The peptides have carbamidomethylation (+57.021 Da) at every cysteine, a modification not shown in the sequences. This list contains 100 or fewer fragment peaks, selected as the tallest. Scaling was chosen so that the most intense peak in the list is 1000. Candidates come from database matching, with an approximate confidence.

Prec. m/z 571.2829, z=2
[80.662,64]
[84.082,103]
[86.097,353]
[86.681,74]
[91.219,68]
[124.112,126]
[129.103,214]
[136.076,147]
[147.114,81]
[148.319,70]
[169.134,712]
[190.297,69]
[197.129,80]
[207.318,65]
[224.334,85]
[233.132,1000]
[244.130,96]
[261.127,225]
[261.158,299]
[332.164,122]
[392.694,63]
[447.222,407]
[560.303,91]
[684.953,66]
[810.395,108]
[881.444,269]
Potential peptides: {"M[+15.9949]IASYIGENK": "secure"}
Mods: oxidation on M1
Theoretical neutral mass: 1140.5485 Da
Error: +2.4 ppm
Explained intensity: 71%
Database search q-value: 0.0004
From protein: Succinyl-CoA:3-ketoacid-coenzyme A transferase (SMACR_05910, A0A8S8ZW97)
Precursor neutral mass: 1140.551 Da
Stretches of unproven order: M1-I2, S4-Y5, G7-E8
Annotation: y1 = 147.114, y2 = 261.158, y4 = 447.222, y5 = 560.303, y7 = 810.395, y8 = 881.444, b2 = 261.127, b3 = 332.164, y1-H2O = 129.103, y2-NH3 = 244.130, b2-CH4SO = 197.129, a2 = 233.132, imm. K-NH3 = 84.082, imm. L/I = 86.097, imm. Y = 136.076

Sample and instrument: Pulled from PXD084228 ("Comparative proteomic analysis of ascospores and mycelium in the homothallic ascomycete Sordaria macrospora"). Organism(s): Sordaria macrospora. Sample conditions: genotype: wild type; medium: SWG medium. Protease for the digest: trypsin. Run on Q Exactive HF, fragmented with HCD.